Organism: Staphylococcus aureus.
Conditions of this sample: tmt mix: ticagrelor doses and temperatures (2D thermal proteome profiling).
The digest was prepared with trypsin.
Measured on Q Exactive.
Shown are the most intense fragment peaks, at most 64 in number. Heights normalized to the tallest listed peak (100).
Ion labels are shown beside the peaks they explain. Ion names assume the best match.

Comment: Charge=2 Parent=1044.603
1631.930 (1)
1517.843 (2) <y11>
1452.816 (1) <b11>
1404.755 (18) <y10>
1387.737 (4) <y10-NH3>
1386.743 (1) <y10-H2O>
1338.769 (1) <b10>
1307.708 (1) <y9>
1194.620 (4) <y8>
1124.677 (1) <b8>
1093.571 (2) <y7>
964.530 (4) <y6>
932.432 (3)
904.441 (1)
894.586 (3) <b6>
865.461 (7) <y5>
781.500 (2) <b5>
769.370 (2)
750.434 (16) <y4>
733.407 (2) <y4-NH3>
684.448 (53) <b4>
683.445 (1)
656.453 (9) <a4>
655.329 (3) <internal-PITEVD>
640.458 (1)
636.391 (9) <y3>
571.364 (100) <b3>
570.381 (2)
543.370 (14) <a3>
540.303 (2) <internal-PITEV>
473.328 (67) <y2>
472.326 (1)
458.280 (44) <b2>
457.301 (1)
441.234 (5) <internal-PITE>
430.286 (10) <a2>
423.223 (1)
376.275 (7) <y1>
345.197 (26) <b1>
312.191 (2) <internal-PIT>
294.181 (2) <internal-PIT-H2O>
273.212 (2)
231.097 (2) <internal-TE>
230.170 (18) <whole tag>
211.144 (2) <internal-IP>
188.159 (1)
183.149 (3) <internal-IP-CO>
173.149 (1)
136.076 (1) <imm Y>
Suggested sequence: [TMT6plex]-DLLIPITEVDNYPK[TMT6plex] - near certain, 99%
Modified residues: a TMT 6/10/11-plex tag on the N-terminus and a TMT 6/10/11-plex tag on K14
Cleavages seen: 13 of 13
Residues whose order the peaks leave open: none